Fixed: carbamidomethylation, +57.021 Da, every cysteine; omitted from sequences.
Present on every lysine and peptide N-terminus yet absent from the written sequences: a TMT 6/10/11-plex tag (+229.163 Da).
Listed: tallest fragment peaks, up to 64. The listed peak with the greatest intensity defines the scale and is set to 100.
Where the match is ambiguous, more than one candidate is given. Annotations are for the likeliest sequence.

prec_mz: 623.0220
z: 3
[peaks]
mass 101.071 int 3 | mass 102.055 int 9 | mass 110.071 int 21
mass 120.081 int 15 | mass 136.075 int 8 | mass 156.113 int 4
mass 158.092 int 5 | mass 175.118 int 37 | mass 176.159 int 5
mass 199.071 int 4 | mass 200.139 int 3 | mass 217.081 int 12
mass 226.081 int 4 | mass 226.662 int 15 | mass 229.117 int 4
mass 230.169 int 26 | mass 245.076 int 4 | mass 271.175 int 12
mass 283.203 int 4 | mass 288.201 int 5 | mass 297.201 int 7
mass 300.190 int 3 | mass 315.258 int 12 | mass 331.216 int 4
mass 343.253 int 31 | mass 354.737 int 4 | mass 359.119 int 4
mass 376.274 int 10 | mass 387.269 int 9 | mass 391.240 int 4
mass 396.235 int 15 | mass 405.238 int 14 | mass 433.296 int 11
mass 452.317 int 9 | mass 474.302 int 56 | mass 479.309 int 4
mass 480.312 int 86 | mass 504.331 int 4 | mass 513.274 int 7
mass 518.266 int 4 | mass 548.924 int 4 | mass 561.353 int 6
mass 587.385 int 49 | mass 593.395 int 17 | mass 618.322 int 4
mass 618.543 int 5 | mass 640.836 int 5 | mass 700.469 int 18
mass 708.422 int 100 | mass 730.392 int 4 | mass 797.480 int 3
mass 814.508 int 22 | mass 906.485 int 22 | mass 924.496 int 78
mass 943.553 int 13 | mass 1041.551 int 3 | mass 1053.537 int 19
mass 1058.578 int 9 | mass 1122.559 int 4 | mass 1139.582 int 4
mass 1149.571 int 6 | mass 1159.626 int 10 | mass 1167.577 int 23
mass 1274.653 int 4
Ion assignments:
ion	m/z
y1 +R	175.12
y2 +I	288.20
y3 +V	387.27
y4 +S	474.30
y5 +L	587.39
y6 +L	700.47
y7 +N	814.51
y8 +E	943.55
y9 +D	1058.58
y10 +T	1159.63
y11 +D	1274.65
b1 +I	343.25
b2 +H	480.31
b3 +L	593.40
b3++	297.20
b4 +D	708.42
b5++ +T	405.24
b6 +D	924.50
b7 +E	1053.54
b8 +N	1167.58
b9++ +L	640.84
y1-NH3	158.09
y2-NH3	271.18
y7-NH3	797.48
y9-NH3	1041.55
b5-H2O++	396.24
b6-H2O	906.49
b7-H2O++	518.27
b8-H2O	1149.57
a1	315.26
a2	452.32
a8	1139.58
internal DT-H2O	199.07
internal DT	217.08
internal LD	229.12
internal DE	245.08
internal LSV	300.19
internal DEN	359.12
imm. E	102.06
imm. H	110.07
whole tag	230.17
Rank 1: IHLDTDENLLSVIR - 99%
Calculated monoisotopic mass: 1866.0414 Da
Explained intensity: 85%
Cleavages seen: 13 of 13
From protein: JmjC domain-containing protein (NEMVEDRAFT_v1g242274, A7S1Y1)
Order not fixed by the main ion series: none

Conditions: The material is from Nematostella vectensis. The protease used was trypsin. The mass spectrometer used for acquisition was Q Exactive.